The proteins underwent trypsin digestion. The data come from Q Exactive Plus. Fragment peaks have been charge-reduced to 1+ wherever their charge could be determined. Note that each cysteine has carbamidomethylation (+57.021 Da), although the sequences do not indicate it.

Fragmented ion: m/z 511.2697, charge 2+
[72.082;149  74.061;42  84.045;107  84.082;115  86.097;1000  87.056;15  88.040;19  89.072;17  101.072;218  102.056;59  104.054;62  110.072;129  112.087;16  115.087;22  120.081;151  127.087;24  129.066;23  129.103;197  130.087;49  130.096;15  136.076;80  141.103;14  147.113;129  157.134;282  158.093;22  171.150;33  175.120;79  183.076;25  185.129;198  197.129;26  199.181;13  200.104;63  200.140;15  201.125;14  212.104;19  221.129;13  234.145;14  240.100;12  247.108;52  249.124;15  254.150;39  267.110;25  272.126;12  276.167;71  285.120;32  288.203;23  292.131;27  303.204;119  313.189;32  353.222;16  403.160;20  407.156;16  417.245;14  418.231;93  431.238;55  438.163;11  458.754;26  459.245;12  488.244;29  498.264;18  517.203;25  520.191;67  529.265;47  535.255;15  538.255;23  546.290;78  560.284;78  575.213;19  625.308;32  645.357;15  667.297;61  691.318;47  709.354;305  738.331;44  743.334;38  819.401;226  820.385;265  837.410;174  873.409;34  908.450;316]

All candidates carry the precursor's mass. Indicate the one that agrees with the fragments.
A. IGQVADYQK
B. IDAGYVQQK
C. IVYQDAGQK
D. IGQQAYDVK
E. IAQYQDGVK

E: IAQYQDGVK. Count the b and y ions that match: 2 for A, 2 for B, 2 for C, 3 for D and 9 for E.

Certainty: 99%
Annotated peaks: 72.082 imm V, 84.045 imm Q-17, 84.082 imm K-17, 86.097 imm L/I, 88.040 imm D, 101.072 imm Q, 129.103 y1-18, 130.087 y1-17, 136.076 imm Y, 147.113 y1, 157.134 a2, 185.129 b2, 200.104 internal AQ, 272.126 internal DGV, 292.131 internal QY, 303.204 y3, 313.189 b3, 407.156 internal YQD, 418.231 y4, 529.265 y5-17, 546.290 y5, 709.354 y6, 819.401 y7-18, 820.385 y7-17, 837.410 y7, 908.450 y8